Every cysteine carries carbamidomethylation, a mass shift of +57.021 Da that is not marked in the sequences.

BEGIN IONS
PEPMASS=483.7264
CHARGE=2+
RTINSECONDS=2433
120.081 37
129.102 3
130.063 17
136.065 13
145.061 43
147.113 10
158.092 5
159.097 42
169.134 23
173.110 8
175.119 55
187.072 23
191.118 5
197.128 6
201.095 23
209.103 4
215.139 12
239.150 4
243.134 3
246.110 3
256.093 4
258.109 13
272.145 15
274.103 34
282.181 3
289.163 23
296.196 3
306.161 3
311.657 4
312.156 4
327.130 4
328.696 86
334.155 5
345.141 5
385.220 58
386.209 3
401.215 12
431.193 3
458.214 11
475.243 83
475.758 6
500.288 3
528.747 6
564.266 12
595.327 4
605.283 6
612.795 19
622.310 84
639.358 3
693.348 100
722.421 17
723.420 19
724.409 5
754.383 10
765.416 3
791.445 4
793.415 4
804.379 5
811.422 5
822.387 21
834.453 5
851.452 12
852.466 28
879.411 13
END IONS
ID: SGEAFWNR (0.99)
Mods: none
Monoisotopic mass: 965.4355 Da
Mass error: +2.8 ppm
Backbone bonds with an ion: 7 of 7
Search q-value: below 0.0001
Protein's organism: Brucella abortus
Residues the ladder does not order: none
Fragment ions: 175.119 -> y1 +R, 289.163 -> y2 +N, 475.243 -> y3 +W, 622.310 -> y4 +F, 311.657 -> y4^2, 693.348 -> y5 +A, 822.387 -> y6 +E, 879.411 -> y7 +G, 145.061 -> b2 +SG, 274.103 -> b3 +E, 345.141 -> b4 +A, 158.092 -> y1-17, 458.214 -> y3-17, 605.283 -> y4-17, 804.379 -> y6-18, 256.093 -> b3-18, 327.130 -> b4-18, 246.110 -> a3, 187.072 -> GE internal, 258.109 -> GEA internal, 306.161 -> FW-28 internal, 334.155 -> FW internal, 120.081 -> imm. F

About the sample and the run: Sample origin: Brucella abortus. Sample details: strain: 104-M; material: cells. Protease: trypsin. Spectrometer: Q Exactive.